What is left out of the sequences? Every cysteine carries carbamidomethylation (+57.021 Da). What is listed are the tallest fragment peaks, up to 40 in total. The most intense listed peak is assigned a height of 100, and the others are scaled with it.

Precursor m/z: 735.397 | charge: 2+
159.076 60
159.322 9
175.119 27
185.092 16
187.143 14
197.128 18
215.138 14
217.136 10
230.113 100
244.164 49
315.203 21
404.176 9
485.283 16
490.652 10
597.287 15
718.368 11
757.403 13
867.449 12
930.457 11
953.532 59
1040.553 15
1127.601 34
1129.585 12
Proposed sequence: TGAISSPVLGDDLPK
Confidence in the match: 0.99
Mods: none
Molecular formula: C64H108N16O23
Cleavages seen: 7 of 14
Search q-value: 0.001
From protein: Glutamate synthase [NADPH] large chain (gltB, Q1LI91)
Location: 325-339
Peaks accounted for:
- 159.08: b2
- 185.09: int(SP)
- 197.13: int(PV)
- 230.11: b3
- 244.16: y2
- 597.29: int(PVLGDD)
- 757.40: y7
- 953.53: y9
- 1040.55: y10
- 1127.60: y11

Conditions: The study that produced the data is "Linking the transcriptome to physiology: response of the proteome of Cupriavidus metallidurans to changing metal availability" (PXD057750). Organism of origin: Cupriavidus metallidurans CH34. Digestion enzyme: trypsin. For these measurements the instrument was Orbitrap Exploris 480 and fragmentation was done by HCD.